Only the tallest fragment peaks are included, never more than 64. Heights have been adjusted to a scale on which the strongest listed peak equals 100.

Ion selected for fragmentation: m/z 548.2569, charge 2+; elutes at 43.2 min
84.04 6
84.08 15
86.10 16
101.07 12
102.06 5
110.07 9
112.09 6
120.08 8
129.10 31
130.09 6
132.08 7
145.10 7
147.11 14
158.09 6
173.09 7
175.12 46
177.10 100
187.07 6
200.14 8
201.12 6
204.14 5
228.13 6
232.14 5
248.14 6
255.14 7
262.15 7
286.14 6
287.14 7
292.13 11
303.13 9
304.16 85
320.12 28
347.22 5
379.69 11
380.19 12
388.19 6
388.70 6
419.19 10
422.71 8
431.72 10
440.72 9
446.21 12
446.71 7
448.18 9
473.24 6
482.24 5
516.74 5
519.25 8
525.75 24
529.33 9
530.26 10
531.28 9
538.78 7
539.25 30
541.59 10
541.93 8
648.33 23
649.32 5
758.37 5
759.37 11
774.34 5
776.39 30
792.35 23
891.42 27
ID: [+57.0215]-FDQTKDER
Match confidence: strong
Calculated monoisotopic mass: 1094.4993 Da
Precursor mass error: -0.0 ppm
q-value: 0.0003
Order not fixed by the main ion series: T4-K5
Fragment assignments: [(177.10, "a1"), (304.16, "y2"), (175.12, "y1"), (776.39, "y6"), (539.25, "p-H2O++"), (320.12, "b2"), (891.42, "y7"), (648.33, "y5"), (792.35, "b6"), (84.08, "immonium K-NH3"), (380.19, "y6-NH3++"), (446.21, "y7++"), (101.07, "immonium Q"), (759.37, "y6-NH3"), (292.13, "a2"), (379.69, "y6-H2O++"), (419.19, "y3"), (448.18, "b3"), (120.08, "immonium F"), (84.04, "immonium E-H2O"), (388.70, "y6++"), (158.09, "y1-NH3"), (473.24, "int DQTK"), (112.09, "immonium R-NH3"), (774.34, "b6-H2O"), (758.37, "y6-H2O"), (102.06, "immonium E")]

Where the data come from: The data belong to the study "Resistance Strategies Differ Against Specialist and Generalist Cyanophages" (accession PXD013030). The sample: organism: Synechococcus; treatment: cyanophage infection. The peptides result from digestion with trypsin. Spectra from Q Exactive, fragmentation method HCD.